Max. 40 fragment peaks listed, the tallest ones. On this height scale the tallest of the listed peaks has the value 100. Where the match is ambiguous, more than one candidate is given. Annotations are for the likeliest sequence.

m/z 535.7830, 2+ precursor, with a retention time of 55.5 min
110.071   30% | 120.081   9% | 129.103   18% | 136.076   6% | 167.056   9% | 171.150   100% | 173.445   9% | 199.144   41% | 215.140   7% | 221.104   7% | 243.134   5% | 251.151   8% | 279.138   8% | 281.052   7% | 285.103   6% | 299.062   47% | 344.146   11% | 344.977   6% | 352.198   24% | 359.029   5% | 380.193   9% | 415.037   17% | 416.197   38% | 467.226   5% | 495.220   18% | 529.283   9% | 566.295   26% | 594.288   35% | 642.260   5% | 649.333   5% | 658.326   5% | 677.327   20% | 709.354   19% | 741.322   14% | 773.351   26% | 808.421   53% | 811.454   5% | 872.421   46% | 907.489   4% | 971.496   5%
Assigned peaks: 279.138 [y2]; 416.197 [y3]; 529.283 [y4]; 658.326 [y5]; 773.351 [y6]; 872.421 [y7]; 971.496 [y8]; 199.144 [b2]; 215.140 [y2-CH4SO]; 352.198 [y3-CH4SO]; 709.354 [y6-CH4SO]; 808.421 [y7-CH4SO]; 907.489 [y8-CH4SO]; 171.150 [a2]; 243.134 [int EL]; 251.151 [int LH]; 285.103 [int HM[Oxidation]]; 344.146 [int VDE]; 380.193 [int ELH]; 495.220 [int DELH]; 110.071 [immonium H]
First choice: VVVDELHM[Oxidation]I
ID confidence: tentative, 50%
Runners-up: VVVDELHM[Oxidation]L (tentative, 50%)
Mass alone cannot separate the I and L versions.
Neutral mass: 1069.551 Da

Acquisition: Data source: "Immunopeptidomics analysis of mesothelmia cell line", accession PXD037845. Source species: Homo sapiens. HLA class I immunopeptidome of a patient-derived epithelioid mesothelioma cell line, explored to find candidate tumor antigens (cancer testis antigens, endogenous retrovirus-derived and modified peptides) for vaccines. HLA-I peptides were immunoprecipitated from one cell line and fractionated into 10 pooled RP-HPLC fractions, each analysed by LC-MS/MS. Protease: none. Instrument: Orbitrap Fusion.